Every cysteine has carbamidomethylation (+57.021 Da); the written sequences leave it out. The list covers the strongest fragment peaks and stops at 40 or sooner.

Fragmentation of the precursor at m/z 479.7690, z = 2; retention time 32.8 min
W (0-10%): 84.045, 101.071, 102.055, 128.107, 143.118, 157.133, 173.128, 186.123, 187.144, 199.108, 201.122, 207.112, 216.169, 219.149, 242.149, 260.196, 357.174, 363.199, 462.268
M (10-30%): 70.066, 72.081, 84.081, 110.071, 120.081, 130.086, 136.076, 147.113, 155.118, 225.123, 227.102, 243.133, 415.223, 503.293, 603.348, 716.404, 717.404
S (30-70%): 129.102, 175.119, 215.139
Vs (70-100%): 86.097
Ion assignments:
175.119: y1
503.293: y4
716.404: y6
243.133: b2
357.174: b3
225.123: b2-H2O
215.139: a2
72.081: Imm-V
84.045: Imm-E-H2O
86.097: Imm-L/I
102.055: Imm-E
Suggested sequence: LENVNTLR
Certainty: highly likely
Close rivals: ELNVSIQR (less likely)
Different peptides fit this precursor.
Monoisotopic mass: 957.5243 Da
Explained intensity: 42%
Neutral mass: 957.523 Da
Residues whose order the peaks leave open: L1-E2, N5-L7

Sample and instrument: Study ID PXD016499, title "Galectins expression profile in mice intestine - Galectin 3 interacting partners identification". This one is from Mus musculus. Conditions of this sample: strain: C57BL/6; material: jejunum enterocytes. The proteins were cleaved with trypsin. Fragmentation was carried out by HCD.